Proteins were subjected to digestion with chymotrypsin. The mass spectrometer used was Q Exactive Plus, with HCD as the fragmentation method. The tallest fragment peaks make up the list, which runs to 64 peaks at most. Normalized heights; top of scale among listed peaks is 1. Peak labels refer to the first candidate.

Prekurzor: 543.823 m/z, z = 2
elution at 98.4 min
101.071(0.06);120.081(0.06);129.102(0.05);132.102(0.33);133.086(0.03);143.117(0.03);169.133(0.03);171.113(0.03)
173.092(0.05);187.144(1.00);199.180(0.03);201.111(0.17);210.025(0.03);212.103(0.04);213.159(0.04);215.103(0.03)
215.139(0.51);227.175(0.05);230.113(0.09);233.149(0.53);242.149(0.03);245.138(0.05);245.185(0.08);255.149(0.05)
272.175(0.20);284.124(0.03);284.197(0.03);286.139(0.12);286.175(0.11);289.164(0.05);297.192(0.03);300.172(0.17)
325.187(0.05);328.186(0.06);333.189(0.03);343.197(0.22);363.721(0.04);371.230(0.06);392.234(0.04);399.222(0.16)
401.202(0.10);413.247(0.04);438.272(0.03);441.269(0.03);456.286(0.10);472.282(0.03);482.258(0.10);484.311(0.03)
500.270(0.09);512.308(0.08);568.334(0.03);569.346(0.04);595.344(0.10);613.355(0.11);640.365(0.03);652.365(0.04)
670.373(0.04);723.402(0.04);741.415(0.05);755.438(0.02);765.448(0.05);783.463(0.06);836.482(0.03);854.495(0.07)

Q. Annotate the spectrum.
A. 132.102 is y1 | 143.117 is internal LG-CO | 171.113 is internal LG | 173.092 is internal AT | 187.144 is a2 | 199.180 is internal LL-CO | 212.103 is internal GAT-H2O | 213.159 is internal VL | 215.103 is internal DV | 215.139 is b2 | 227.175 is internal LL | 230.113 is internal GAT | 233.149 is y2 | 242.149 is internal LGA | 284.197 is internal LLG | 286.139 is internal ADV | 286.175 is b3 | 328.186 is internal DVL | 343.197 is y4-H2O | 399.222 is internal LADV | 401.202 is b4 | 441.269 is internal DVLL | 482.258 is b5-H2O | 500.270 is b5 | 595.344 is b6-H2O | 613.355 is b6 | 765.448 is b8-H2O | 783.463 is b8 | 836.482 is b9-H2O | 854.495 is b9

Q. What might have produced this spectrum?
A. TLADVLLGATL
How sure: high

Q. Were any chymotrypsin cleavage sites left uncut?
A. No cut occurred after L2, L6 and L7, so the count is 3.

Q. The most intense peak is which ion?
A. mz=187.144; ion=a2; description=the first 2 residues (TL), charge 1+, minus CO

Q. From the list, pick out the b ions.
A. b2, b3, b4, b5, b6, b8 and b9.